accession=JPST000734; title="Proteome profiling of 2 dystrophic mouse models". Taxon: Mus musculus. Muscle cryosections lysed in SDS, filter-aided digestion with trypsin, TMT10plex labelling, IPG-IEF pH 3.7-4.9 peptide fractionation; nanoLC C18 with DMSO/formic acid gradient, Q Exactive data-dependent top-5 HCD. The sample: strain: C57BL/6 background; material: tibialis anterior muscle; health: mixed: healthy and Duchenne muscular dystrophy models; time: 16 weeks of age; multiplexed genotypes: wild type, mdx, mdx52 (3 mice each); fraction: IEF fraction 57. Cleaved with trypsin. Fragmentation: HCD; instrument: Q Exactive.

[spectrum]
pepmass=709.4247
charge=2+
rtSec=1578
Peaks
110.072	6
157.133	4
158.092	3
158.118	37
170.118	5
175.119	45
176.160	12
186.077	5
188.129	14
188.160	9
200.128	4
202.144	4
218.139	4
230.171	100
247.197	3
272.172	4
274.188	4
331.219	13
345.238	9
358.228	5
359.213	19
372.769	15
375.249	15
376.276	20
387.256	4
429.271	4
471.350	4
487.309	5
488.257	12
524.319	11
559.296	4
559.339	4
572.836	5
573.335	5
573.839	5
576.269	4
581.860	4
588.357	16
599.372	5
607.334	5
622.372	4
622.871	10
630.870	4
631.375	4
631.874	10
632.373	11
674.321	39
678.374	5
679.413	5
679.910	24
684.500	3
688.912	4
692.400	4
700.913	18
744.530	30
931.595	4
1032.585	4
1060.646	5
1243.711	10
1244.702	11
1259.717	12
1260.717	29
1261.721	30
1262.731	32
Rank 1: (tmt)-EEADK(tmt)LVR
How sure: very strong
Modified residues: a TMT 6/10/11-plex tag on the N-terminus and a TMT 6/10/11-plex tag on K5 | Elemental formula: C56[13C]8H110N14[15N]2O19 | Calculated monoisotopic mass: 1416.8342 Da | Intensity explained: 42% | Bond coverage: 6 of 7 | Protein: Heterogeneous nuclear ribonucleoprotein U-like protein 1 (Hnrnpul1, Q8VDM6) | Location: 586-593 | Organism: Mus musculus | Observed mass: 1416.835 Da | Order taken from the database: K5-L6
Fragment ions:
158.092	y(1)-NH3
175.119	y(1)
230.171	cleaved tag
274.188	y(2)
331.219	a(1)
359.213	b(1)
372.769	y(4)++
488.257	b(2)
559.296	b(3)
572.836	b(6)++
573.335	b(6)++ isotope
573.839	b(6)++ 2nd isotope
622.372	b(7)++
674.321	b(4)
700.913	precursor-NH3++
744.530	y(4)